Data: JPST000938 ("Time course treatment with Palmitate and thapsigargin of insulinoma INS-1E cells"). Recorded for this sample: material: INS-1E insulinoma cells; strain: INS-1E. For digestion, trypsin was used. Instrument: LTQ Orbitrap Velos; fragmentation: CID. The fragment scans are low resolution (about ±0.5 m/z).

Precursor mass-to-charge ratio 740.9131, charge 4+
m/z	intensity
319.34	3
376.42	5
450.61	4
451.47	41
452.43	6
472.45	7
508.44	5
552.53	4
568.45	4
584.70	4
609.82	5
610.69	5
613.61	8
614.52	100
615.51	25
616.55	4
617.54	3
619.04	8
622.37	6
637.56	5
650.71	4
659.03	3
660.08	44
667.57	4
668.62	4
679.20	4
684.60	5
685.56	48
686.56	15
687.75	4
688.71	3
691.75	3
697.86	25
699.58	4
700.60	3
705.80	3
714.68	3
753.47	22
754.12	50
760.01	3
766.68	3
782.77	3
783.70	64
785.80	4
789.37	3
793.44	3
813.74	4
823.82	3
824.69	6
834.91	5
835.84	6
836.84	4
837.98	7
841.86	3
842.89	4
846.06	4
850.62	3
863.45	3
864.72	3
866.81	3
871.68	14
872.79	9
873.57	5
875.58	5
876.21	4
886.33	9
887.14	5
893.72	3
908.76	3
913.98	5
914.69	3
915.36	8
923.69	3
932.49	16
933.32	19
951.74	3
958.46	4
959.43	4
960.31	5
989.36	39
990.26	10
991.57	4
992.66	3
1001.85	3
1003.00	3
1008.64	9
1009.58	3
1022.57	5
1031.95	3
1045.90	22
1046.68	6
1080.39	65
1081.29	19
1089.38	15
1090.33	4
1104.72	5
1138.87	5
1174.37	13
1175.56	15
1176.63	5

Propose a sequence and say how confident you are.
- (itraq8)-VAGM(ox)DVELTVEERNLLSVAYK(itraq8) | 99%

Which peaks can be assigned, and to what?
376.42 a1; 451.47 y1; 452.43 y1 isotope; 614.52 y2; 615.51 y2 isotope; 685.56 y3; 686.56 y3 isotope; 871.68 y5; 872.79 y5 isotope; 893.72 b6; 932.49 b14^2+; 989.36 b15^2+; 1022.57 b7; 1045.90 b16^2+; 1080.39 b17-H2O^2+; 1089.38 b17^2+; 1174.37 b19^2+

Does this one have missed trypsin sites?
Missed after R13; count 1.

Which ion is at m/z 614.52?
The peak at m/z 614.52 is assigned to y2, which represents the last 2 residues (YK), charge 1+.

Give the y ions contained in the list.
y1, y2, y3 and y5.